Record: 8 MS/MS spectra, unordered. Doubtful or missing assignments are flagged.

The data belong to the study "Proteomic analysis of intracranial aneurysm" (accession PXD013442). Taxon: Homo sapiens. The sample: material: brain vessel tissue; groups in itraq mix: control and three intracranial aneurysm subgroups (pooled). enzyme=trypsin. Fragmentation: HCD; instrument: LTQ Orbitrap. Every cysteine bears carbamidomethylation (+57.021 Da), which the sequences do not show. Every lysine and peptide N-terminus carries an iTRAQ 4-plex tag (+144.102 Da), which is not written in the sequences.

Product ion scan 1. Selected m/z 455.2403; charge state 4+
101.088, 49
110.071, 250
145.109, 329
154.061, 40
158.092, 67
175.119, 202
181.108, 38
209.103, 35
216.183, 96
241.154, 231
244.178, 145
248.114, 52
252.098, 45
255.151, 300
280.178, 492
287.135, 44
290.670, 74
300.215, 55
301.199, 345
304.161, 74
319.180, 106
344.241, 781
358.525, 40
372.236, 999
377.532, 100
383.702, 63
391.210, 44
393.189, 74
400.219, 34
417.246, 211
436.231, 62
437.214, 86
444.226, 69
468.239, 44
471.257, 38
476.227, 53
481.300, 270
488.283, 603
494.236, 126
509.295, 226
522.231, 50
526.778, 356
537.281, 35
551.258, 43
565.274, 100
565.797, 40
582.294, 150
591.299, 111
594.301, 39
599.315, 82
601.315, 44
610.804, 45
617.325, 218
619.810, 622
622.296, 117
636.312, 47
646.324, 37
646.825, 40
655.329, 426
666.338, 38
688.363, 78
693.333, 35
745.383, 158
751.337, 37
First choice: unassigned

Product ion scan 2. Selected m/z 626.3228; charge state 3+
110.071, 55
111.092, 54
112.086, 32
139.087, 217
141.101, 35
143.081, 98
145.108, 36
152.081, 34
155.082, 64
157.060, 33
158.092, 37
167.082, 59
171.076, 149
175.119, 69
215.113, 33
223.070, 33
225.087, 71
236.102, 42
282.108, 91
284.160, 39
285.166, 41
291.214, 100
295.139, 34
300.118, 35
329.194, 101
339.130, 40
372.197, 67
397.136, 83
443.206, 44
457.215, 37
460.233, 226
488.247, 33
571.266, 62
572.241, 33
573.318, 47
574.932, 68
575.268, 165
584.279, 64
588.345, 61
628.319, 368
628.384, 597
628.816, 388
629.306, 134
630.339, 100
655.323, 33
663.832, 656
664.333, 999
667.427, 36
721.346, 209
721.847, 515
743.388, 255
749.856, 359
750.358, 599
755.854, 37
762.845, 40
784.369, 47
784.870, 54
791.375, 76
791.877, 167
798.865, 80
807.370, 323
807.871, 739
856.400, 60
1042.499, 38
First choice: unknown

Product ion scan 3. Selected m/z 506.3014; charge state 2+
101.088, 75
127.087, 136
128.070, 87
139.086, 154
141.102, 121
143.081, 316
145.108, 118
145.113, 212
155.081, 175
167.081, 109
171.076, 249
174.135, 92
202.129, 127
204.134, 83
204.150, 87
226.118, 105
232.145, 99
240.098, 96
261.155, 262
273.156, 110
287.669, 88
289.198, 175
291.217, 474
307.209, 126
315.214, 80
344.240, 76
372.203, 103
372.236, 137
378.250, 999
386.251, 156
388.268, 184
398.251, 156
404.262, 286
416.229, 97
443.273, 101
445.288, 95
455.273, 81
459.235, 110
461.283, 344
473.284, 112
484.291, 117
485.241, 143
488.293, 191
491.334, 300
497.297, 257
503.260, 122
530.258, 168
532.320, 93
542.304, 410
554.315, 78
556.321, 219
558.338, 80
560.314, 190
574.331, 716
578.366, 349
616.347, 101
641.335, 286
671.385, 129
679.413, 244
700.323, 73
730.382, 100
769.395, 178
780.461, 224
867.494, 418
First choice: STTSISK
Confidence in the match: 0.95
Modifications: only the fixed ones
From protein: LIM domain-binding protein 3 (LDB3, O75112)
Peak assignments: 204.150: a1, 232.145: b1, 291.217: y1, 378.250: y2, 416.229: b3-H2O, 491.334: y3, 497.297: p-H2O++, 503.260: b4-H2O, 578.366: y4, 616.347: b5-H2O, 679.413: y5, 780.461: y6

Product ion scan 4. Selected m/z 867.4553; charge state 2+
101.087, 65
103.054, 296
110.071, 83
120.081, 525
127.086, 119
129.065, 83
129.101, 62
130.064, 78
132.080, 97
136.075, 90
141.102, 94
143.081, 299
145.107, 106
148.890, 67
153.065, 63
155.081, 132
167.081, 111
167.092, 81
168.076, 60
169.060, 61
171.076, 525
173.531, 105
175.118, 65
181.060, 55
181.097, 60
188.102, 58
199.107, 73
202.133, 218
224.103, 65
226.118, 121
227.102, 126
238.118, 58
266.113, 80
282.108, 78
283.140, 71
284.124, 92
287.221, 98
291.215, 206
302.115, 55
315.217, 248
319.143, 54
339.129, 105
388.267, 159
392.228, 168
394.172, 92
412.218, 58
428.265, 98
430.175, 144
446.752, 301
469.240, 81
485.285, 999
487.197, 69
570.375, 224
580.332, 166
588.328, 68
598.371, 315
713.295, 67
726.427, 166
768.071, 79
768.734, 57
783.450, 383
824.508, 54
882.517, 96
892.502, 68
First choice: not identified

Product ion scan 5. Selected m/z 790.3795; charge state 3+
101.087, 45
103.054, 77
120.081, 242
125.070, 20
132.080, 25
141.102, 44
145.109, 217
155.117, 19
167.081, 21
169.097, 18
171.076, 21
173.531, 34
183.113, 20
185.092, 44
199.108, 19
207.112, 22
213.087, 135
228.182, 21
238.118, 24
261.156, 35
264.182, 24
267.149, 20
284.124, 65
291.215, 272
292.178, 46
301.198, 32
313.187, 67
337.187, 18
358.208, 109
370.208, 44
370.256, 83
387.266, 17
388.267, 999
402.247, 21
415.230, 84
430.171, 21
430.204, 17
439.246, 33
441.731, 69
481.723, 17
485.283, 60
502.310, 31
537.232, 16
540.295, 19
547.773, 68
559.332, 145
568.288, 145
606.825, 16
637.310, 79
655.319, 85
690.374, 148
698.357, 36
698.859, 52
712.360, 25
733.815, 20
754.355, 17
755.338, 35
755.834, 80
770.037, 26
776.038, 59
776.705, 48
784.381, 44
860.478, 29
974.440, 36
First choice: no confident match

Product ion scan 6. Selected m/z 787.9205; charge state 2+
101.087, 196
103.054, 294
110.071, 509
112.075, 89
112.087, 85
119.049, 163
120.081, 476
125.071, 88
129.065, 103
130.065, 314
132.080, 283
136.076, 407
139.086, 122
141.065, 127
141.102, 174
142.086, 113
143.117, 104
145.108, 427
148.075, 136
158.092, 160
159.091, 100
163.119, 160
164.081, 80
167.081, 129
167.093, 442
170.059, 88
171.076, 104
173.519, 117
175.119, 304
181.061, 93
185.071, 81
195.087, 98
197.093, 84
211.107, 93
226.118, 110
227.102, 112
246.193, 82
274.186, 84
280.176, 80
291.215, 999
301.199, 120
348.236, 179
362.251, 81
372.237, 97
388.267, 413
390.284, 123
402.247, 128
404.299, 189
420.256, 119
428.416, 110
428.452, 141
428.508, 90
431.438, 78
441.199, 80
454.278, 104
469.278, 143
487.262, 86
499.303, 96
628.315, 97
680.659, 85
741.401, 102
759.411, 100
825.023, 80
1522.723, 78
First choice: none found

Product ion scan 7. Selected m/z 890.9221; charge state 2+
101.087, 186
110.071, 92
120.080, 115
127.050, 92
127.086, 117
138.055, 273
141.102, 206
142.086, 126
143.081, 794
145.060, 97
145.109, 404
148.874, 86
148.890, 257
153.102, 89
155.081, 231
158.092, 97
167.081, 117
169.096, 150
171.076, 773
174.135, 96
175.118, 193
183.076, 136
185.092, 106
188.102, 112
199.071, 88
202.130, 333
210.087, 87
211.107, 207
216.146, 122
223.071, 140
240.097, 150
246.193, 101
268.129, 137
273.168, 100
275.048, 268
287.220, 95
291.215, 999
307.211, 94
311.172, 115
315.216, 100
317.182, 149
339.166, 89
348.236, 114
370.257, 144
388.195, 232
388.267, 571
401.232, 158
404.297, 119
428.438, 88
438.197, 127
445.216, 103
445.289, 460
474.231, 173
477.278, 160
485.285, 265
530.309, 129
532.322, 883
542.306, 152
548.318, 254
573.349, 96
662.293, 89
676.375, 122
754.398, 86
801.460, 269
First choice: no confident match

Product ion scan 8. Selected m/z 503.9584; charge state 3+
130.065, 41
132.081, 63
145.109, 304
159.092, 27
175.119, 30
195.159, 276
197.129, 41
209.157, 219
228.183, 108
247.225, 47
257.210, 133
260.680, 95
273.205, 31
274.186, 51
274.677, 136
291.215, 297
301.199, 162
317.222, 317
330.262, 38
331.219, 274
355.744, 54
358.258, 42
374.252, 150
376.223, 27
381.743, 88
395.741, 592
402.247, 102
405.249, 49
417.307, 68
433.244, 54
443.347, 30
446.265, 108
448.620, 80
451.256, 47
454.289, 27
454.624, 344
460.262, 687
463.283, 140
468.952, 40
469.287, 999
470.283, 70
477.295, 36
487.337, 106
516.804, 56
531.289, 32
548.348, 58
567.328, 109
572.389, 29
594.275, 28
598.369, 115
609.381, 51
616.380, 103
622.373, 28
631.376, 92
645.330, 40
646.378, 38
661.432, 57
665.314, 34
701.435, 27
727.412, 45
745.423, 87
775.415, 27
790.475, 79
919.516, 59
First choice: KIMEESNVK
Confidence in the match: 0.30
Peak assignments: 145.109: whole tag, 209.157: b1++, 273.205: y1-H2O, 274.186: y1-NH3, 291.215: y1, 331.219: b3++, 395.741: b4++, 417.307: b1, 451.256: b5-H2O++, 460.262: b5++, 661.432: b3, 790.475: b4, 919.516: b5